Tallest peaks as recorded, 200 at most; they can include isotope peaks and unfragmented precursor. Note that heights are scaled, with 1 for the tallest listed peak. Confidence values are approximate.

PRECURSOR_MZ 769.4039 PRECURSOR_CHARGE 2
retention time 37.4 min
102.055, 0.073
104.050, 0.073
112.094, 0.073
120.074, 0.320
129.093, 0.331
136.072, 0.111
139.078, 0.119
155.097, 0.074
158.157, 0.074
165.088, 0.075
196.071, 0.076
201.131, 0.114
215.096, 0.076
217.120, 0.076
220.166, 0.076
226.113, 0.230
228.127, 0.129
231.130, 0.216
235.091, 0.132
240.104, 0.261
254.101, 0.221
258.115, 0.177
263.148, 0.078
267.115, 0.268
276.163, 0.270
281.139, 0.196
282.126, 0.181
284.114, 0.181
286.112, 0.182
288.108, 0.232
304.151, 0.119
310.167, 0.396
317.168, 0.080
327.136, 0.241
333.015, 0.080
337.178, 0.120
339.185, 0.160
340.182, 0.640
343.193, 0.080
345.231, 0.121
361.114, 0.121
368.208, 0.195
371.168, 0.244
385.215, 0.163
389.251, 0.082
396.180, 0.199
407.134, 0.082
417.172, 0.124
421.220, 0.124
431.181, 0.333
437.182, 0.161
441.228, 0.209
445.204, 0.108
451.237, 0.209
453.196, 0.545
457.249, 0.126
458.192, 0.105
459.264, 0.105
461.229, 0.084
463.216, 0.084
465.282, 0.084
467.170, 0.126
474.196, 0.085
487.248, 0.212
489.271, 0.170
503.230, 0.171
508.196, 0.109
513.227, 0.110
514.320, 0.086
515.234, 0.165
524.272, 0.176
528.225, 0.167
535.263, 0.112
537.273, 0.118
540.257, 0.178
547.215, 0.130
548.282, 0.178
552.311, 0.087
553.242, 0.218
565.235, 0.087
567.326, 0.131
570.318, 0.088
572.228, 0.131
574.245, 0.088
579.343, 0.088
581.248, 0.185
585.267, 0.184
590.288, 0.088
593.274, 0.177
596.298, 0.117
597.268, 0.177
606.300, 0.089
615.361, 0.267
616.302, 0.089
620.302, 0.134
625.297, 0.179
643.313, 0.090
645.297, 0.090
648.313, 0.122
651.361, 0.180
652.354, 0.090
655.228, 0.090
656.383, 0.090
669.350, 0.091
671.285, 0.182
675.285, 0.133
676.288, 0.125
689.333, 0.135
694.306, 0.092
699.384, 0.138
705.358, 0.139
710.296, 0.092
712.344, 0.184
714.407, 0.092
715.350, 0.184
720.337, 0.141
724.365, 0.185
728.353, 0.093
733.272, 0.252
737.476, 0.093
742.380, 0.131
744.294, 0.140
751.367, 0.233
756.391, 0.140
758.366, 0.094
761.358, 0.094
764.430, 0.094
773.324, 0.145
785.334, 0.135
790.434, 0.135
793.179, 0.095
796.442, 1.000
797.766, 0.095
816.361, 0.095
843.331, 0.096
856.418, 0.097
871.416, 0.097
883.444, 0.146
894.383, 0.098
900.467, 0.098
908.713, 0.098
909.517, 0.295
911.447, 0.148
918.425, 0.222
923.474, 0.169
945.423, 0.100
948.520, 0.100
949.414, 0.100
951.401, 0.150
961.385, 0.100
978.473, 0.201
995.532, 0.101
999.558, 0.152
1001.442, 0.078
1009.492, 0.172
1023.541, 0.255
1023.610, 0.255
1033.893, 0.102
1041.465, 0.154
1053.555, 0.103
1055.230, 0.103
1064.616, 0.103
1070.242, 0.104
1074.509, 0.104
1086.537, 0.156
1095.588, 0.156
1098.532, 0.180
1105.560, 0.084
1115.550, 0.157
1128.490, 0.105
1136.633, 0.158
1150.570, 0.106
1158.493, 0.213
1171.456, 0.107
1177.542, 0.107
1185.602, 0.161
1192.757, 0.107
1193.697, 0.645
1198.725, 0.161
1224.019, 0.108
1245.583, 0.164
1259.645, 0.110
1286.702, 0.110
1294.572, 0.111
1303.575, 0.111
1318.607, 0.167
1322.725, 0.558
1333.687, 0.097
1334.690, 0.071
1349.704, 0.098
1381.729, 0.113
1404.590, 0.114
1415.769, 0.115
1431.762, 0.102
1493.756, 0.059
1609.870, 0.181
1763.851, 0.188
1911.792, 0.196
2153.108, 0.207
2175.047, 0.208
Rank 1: NTEGINLPELFKY
How sure: confident, 99%
Formula: C71H108N16O22
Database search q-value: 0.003
Protein match: DNA-directed RNA polymerase I subunit RPA1 (POLR1A, O95602)
Peak labels:
102.055  immonium E
310.167  y2
327.136  b3-H2O
457.249  y3
487.248  a5
515.234  b5
570.318  y4
615.361  int PELFK
699.384  y5
724.365  b7-H2O
742.380  b7
796.442  y6
909.517  y7
1023.541  y8
1136.633  y9
1193.697  y10
1322.725  y11

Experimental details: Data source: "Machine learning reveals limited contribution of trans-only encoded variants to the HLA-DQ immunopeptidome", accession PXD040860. This one is from Homo sapiens. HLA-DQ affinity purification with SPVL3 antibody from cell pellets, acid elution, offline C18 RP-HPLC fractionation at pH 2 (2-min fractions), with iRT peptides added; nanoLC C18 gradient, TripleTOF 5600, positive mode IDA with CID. Sample details: run type: fraction series; strain: IHW09023; material: HLA-homozygous B lymphoblastoid cells; medium: RPMI with 15% fetal bovine serum and sodium pyruvate; extract: HLA-DQ-bound peptides (SPVL3 antibody affinity eluate); fraction: RP-HPLC fraction 25. Was there a digestion step? No, the peptides were measured without protease treatment. The peptides were measured on TripleTOF 5600.